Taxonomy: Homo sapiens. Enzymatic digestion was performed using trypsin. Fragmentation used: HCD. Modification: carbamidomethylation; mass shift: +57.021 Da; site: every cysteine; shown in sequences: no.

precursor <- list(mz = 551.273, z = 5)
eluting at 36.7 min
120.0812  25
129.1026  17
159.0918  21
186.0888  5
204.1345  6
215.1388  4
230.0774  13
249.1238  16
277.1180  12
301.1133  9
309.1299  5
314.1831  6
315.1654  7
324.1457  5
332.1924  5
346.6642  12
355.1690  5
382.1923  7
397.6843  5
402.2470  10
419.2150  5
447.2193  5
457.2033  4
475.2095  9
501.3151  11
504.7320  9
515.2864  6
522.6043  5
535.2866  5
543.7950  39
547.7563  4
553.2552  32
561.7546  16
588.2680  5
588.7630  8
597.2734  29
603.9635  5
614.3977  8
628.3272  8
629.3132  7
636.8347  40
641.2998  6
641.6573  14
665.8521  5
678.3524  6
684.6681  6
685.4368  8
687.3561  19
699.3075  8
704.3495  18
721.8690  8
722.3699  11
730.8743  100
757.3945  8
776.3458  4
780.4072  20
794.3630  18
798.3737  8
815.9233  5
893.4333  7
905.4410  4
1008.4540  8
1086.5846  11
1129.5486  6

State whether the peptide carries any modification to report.
No, none to report.

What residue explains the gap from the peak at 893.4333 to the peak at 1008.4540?
The residue mass of aspartate (D) is 115.0269, which matches the gap of 115.0207.

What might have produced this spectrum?
1. MIHGNPSGVDNAVSTWGGALRYHQGK | very strong

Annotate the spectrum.
129.1026 y1-H2O
159.0918 immonium W
186.0888 internal-NA
204.1345 y2
230.0774 internal-DN
301.1133 internal-DNA
309.1299 internal-HGN
314.1831 y3-H2O
315.1654 y3-NH3
332.1924 y3
382.1923 b3
397.6843 b8++
447.2193 b9++
504.7320 b10++
515.2864 y9++
535.2866 y10-NH3++
543.7950 y10++
553.2552 b5
561.7546 b11++
588.2680 b12-H2O++
588.7630 b12-NH3++
597.2734 b12++
628.3272 y11-NH3++
636.8347 y11++
678.3524 y12-H2O++
687.3561 y12++
721.8690 y13-H2O++
722.3699 y13-H2O++ 13C
730.8743 y13++
776.3458 b8-H2O
780.4072 y14++
794.3630 b8
815.9233 y15++
893.4333 b9
1008.4540 b10
1086.5846 y10

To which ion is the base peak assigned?
That's y13++ at m/z 730.8743, in other words the last 13 residues (STWGGALRYHQGK), charge 2+.

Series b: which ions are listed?
b3, b5, b8, b9, b10, b11 and b12.

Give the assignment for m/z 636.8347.
Ion y11++ is the peak at m/z 636.8347: the last 11 residues (WGGALRYHQGK), charge 2+.